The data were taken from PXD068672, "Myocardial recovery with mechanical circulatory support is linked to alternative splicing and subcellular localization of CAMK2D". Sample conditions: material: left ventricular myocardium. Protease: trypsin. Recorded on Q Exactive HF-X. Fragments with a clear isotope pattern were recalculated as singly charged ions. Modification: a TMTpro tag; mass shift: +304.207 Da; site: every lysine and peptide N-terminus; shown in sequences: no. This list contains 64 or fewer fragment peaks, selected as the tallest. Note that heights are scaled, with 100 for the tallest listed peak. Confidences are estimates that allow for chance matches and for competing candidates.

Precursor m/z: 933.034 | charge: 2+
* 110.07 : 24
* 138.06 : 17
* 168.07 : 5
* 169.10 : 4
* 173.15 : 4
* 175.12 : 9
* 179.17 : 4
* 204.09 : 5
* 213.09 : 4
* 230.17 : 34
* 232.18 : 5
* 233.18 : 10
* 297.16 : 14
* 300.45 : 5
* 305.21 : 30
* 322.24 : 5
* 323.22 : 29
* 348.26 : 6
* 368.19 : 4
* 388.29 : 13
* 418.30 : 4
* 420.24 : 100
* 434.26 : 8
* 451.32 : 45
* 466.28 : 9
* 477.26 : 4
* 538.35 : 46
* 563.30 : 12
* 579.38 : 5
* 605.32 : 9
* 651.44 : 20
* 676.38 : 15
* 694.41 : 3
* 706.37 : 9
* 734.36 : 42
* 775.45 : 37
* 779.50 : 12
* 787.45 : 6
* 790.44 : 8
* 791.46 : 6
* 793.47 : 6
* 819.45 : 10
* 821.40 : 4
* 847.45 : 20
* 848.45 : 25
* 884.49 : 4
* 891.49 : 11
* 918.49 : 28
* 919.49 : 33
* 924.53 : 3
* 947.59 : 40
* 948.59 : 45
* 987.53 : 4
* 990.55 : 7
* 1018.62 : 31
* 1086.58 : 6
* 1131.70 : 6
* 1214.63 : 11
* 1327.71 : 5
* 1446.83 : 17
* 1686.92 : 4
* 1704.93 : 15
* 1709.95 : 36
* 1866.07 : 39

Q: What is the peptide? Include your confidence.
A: N[+0.9840]GQEIAPAQISK (near certain, 99%)

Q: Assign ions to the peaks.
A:
y1	451.32
y2	538.35
y3	651.44
y4	779.50
y6	947.59
y7	1018.62
y8	1131.70
b1	420.24
b2	477.26
b3	605.32
b4	734.36
b5	847.45
b6	918.49
b8	1086.58
b9	1214.63
b10	1327.71
a4	706.37
a5	819.45
precursor-NH3^2	924.53
AP internal	169.10
PAQ internal	297.16
APAQ internal	368.19
cleaved tag	305.21
y6+i	948.59

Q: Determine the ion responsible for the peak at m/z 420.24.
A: The peak at m/z 420.24 comes from b1, that is, the first residue (N), charge 1+.

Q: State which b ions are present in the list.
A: b1, b2, b3, b4, b5, b6, b8, b9 and b10.

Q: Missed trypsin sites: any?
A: Missed sites: 0.

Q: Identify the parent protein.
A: Isoform 4 of Microtubule-associated protein 4 (MAP4, P27816-4), residues 71 to 82.